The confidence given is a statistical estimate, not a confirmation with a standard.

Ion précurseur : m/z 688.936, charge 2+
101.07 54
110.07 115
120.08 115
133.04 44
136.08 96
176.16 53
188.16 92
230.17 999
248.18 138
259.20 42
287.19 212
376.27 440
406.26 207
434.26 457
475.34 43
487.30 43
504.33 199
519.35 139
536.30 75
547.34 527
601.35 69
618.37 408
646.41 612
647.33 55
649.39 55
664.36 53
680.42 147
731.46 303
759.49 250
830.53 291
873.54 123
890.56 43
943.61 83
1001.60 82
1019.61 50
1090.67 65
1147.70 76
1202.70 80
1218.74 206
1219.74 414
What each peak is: 376.27 -> y1; 504.33 -> y2; 618.37 -> y3; 731.46 -> y4; 830.53 -> y5; 943.61 -> y6; 1090.67 -> y7; 287.19 -> b1; 434.26 -> b2; 547.34 -> b3; 646.41 -> b4; 759.49 -> b5; 873.54 -> b6; 1001.60 -> b7; 487.30 -> y2-17; 601.35 -> y3-17; 259.20 -> a1; 406.26 -> a2; 519.35 -> a3; 680.42 -> precursor-17^2+; 101.07 -> immonium Q; 120.08 -> immonium F; 230.17 -> tag ion
Best hit: [+229.1629]-GFIVINQK[+229.1629] (0.99)
Modifications: a TMT 6/10/11-plex tag on the N-terminus and a TMT 6/10/11-plex tag on K8
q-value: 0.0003
Neutral mass: 1375.857 Da
Residues the ladder does not order: none

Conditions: The sample was sourced from Gallus gallus. Proteolysis was carried out with trypsin. Note that the data were acquired on Q Exactive Plus with HCD fragmentation.